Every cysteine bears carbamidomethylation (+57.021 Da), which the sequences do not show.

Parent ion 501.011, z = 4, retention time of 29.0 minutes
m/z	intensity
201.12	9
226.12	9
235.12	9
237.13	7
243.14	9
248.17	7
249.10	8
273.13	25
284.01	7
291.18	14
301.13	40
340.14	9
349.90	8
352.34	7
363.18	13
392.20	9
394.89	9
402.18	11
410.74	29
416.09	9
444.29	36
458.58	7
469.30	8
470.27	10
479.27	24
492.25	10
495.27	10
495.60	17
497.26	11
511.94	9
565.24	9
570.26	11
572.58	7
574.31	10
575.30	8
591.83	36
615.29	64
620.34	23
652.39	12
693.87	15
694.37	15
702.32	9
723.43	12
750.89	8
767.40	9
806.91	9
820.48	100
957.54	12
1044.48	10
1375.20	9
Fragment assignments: 444.29 (y4) | 291.18 (y5++) | 652.39 (y6) | 723.43 (y7) | 820.48 (y8) | 410.74 (y8++) | 957.54 (y9) | 479.27 (y9++) | 591.83 (y11++) | 394.89 (y11+++) | 620.34 (y12++) | 693.87 (y13++) | 750.89 (y14++) | 301.13 (b2) | 402.18 (b3) | 615.29 (b5) | 1044.48 (b9) | 273.13 (a2) | 201.12 (TV internal) | 226.12 (PQ internal) | 235.12 (HP internal) | 363.18 (PQH internal) | 694.37 (y13++ M+1)
Rank 1: HYTVNFGPQHPAAHGVLR (confidence 0.99)
Formula: C91H133N29O23; Calculated mass: 2000.0129 Da; Intensity explained: 69%; Cleavages seen: 12 of 17; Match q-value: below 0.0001; From protein: NADH-ubiquinone oxidoreductase 49 kDa subunit-like protein (CTHT_0057080, G0SCG0); Organism: Chaetomium thermophilum; Neutral mass: 2000.015 Da

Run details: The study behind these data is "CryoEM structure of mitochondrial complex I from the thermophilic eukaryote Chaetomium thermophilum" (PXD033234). Species: Thermochaetoides thermophila. The sample: material: purified mitochondrial complex I. The digest was prepared with trypsin. Fragmentation was carried out by HCD, with Orbitrap Fusion Lumos as the instrument.